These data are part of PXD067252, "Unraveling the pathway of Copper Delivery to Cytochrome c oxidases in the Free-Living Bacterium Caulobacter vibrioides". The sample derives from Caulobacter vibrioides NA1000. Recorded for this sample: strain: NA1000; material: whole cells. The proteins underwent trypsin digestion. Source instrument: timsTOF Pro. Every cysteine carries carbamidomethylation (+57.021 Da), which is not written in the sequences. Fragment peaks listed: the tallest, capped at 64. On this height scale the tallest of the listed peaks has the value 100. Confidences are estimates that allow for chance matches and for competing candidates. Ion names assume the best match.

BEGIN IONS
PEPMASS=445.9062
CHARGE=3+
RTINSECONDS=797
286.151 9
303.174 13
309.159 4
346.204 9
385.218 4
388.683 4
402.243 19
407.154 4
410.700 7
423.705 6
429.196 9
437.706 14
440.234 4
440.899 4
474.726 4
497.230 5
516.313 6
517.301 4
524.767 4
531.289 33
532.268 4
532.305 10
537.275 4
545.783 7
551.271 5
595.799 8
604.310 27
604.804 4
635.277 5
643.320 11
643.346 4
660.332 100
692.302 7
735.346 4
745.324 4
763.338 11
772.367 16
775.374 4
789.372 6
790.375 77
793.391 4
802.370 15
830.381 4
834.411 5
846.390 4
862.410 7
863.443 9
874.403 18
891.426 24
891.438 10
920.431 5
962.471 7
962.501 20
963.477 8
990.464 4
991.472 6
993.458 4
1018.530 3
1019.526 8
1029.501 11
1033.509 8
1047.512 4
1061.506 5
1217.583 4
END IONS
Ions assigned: y(4) = 346.204, y(6) = 516.313, y(11)^2 = 604.310, b(6)^2 = 410.700, b(7) = 891.426, b(9) = 1047.512, y(11)-17^2 = 595.799, b(6)-18 = 802.370, b(7)-17 = 874.403, b(7)-17^2 = 437.706, b(9)-18 = 1029.501, b(10)-17^2 = 551.271, a(9) = 1019.526, p-17^3 = 440.234
Top candidate: KQDRYEAVGAAK (low); alternatively QDRYEAVGAAKK (very low)
Another precursor seems to contribute: VEEEVQR (2+, m/z 444.72): y(2) = 303.174, y(3) = 402.243, y(4) = 531.289, y(5) = 660.332, y(6) = 789.372